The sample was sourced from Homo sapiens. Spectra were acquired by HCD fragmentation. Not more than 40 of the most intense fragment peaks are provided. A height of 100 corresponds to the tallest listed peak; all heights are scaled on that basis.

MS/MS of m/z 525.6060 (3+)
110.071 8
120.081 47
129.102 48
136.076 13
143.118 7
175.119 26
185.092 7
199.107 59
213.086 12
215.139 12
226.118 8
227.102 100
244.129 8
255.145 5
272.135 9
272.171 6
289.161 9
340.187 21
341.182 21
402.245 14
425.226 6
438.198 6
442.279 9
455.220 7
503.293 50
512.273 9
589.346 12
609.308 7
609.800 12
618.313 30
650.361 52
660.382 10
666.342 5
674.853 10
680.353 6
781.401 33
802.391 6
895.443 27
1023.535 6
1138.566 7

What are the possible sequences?
PELPDKNMFTINR (99%)

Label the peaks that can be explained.
F immonium 120.081, y1 175.119, int(PD-CO) 185.092, a2 199.107, int(PD) 213.086, int(TI) 215.139, b2 227.102, int(DK) 244.129, y2-NH3 272.135, y2 289.161, b3 340.187, int(PDK) 341.182, y3 402.245, y4 503.293, y8++ 512.273, y10-H2O++ 609.308, y10-NH3++ 609.800, y10++ 618.313, y5 650.361, y11-NH3++ 666.342, y11++ 674.853, b6 680.353, y6 781.401, y7 895.443, y8 1023.535, y9 1138.566

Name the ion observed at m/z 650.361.
The peak at m/z 650.361 belongs to y5, i.e. the last 5 residues (FTINR), charge 1+.

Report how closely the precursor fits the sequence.
The theoretical value, m/z 525.6047, yields a relative error of +2.5 ppm.